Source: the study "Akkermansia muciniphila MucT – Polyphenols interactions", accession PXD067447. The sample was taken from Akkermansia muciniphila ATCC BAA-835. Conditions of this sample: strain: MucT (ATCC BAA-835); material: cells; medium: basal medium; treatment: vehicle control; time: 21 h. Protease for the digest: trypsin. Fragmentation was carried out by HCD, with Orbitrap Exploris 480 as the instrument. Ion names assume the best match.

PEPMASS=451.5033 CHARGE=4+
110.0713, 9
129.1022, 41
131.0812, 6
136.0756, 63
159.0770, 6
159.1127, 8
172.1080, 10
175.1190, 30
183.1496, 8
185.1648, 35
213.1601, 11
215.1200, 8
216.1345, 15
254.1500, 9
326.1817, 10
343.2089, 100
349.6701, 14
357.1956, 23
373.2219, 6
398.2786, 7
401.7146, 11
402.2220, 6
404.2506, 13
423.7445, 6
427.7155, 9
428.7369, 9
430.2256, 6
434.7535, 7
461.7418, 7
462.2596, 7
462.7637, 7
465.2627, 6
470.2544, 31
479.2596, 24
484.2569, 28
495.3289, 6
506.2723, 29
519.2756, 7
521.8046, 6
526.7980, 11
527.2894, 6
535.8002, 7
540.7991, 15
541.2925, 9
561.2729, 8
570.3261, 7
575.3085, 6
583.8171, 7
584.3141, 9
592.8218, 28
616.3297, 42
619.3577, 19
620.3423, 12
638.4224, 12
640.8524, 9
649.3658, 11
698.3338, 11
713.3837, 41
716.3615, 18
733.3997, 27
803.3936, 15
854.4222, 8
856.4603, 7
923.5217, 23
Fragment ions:
mz,ion
175.1190,y1 +R
343.2089,y3 +PA
172.1080,y3(2+)
506.2723,y4 +Y
619.3577,y5 +L
733.3997,y6 +N
423.7445,y7(2+) +L
856.4603,b8
428.7369,b8(2+)
479.2596,b9(2+) +T
535.8002,b10(2+) +L
592.8218,b11(2+) +N
649.3658,b12(2+) +L
326.1817,y3-NH3
465.2627,y8-H2O(2+)
470.2544,b9-H2O(2+)
526.7980,b10-H2O(2+)
527.2894,b10-NH3(2+)
583.8171,b11-H2O(2+)
584.3141,b11-NH3(2+)
640.8524,b12-NH3(2+)
131.0812,internal-SA-CO
159.0770,internal-SA
136.0756,imm(Y)
Top candidate: RLKDSAGQTLNLYPAR (high)
Mods: none | Backbone bonds with an ion: 7 of 15 | Source protein: Aminoglycoside phosphotransferase (Amuc_0729, B2UQ31) | Position in protein: 94-109 | Organism: Akkermansia muciniphila | Precursor neutral mass: 1801.984 Da | Order taken from the database: R1-Q8, P14-A15
Likely also present: LVSKPLPPDLGSK (3+), giving b2 213.1601, y4 404.2506, y5 519.2756, y6 616.3297, b6 638.4224, y7 713.3837, y9 923.5217